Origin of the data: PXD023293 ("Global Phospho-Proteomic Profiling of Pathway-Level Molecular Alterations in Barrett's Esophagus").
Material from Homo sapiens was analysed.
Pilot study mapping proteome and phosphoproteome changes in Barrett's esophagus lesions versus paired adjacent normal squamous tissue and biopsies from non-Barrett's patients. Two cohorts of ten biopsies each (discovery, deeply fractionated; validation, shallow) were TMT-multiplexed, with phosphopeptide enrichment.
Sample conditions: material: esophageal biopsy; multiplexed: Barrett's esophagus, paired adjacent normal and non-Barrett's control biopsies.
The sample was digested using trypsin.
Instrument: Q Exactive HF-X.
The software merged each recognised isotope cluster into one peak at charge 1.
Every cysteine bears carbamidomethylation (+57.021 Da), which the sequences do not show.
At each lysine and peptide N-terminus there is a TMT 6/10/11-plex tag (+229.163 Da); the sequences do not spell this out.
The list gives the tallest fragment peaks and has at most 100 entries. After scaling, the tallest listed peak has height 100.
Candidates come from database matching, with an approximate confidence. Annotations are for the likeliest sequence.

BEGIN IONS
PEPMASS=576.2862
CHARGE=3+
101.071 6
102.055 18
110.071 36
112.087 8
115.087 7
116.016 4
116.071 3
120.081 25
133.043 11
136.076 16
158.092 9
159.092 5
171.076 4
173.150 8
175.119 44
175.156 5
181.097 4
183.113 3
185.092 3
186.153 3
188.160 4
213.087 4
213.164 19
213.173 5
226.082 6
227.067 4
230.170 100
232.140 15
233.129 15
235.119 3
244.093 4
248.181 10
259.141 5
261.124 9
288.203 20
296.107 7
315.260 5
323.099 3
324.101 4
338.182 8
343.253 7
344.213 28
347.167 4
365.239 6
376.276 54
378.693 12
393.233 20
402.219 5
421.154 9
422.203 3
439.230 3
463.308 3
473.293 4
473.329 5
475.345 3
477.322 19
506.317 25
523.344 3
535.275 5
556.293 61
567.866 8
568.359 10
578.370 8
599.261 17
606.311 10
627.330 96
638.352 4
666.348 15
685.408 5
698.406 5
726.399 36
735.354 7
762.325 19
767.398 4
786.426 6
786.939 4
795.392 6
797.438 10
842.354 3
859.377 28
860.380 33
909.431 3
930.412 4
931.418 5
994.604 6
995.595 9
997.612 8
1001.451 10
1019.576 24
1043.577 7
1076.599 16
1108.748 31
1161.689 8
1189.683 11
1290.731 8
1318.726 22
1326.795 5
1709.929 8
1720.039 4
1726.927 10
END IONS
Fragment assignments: y1 (175.12) | y3 (439.23) | y4 (599.26) | y5 (762.33) | y6 (859.38) | y7 (930.41) | y8 (1001.45) | b1 (344.21) | b3 (556.29) | b4 (627.33) | b5 (726.40) | b6 (797.44) | y1-NH3 (158.09) | y2-NH3 (259.14) | y3-NH3 (422.20) | y6-NH3 (842.35) | a5 (698.41) | int. PYC (421.15) | R-NH3 immonium (112.09) | C(cam) immonium (133.04) | Y immonium (136.08) | whole tag (230.17) | y7 13C (931.42)
Putative IDs:
  NPDAVAAPYCYTR [0.99]
Formula: C73[13C]4H116N19[15N]O23S | Calculated mass: 1725.8347 Da | Mass error: +1.2 ppm | Share of listed intensity explained: 41% | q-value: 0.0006 | From protein: Apolipoprotein(a) (LPA, P08519) | Taxon: Homo sapiens | Precursor neutral mass: 1725.837 Da | Order not fixed by the main ion series: P2-D3, Y11-T12